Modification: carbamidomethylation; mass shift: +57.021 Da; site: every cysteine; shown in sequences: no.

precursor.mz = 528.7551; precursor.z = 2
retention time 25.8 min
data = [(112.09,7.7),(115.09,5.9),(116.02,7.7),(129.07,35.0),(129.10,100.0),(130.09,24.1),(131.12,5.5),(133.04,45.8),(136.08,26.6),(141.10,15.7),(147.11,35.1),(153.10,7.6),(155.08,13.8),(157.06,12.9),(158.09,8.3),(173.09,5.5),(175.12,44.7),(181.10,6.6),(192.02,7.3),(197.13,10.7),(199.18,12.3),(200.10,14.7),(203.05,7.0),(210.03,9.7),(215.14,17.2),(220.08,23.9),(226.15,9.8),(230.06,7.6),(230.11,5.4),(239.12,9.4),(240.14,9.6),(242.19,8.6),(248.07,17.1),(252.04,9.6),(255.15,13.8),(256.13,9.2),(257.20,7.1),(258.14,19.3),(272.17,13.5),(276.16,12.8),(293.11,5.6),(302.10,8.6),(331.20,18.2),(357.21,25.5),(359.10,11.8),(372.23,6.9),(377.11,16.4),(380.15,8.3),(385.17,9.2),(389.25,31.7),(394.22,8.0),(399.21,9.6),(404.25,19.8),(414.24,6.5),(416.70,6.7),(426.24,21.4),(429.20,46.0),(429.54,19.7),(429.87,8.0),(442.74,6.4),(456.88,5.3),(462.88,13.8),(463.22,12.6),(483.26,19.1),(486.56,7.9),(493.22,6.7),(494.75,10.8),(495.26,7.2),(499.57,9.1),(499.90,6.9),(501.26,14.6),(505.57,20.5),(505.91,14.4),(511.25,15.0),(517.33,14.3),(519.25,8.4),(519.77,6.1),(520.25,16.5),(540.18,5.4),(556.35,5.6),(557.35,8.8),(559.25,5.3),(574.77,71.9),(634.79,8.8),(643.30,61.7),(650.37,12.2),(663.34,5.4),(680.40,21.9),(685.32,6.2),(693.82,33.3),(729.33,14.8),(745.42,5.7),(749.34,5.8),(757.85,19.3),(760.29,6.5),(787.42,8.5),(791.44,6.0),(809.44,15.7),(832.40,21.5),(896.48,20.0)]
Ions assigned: 129.10 y1-H2O | 130.09 y1-NH3 | 133.04 a1 | 136.08 immonium Y | 147.11 y1 | 220.08 a2 | 230.06 b2-H2O | 248.07 b2 | 258.14 y2-H2O | 276.16 y2 | 359.10 b3-H2O | 377.11 b3 | 380.15 internal-SEY | 404.25 y3 | 517.33 y4 | 520.25 precursor-NH3++ | 540.18 b4 | 680.40 y5 | 791.44 y6-H2O | 809.44 y6 | 896.48 y7
Best hit: CSEYLKEK
Confidence in the match: high
Modifications: only the fixed ones
Elemental formula: C45H73N11O16S
Calculated mass: 1055.4957 Da
Mass error: -0.1 ppm
Intensity explained: 30%
Bond coverage: 7 of 7
Neutral mass: 1055.496 Da
Stretches of unproven order: none

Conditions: The origin of the sample is Bombyx mori. Sample details: material: whole animal; time: pupa, day 3 post-pupation; stage: pupa. The digestion used trypsin. For these measurements the instrument was Orbitrap Exploris 480 and fragmentation was done by HCD.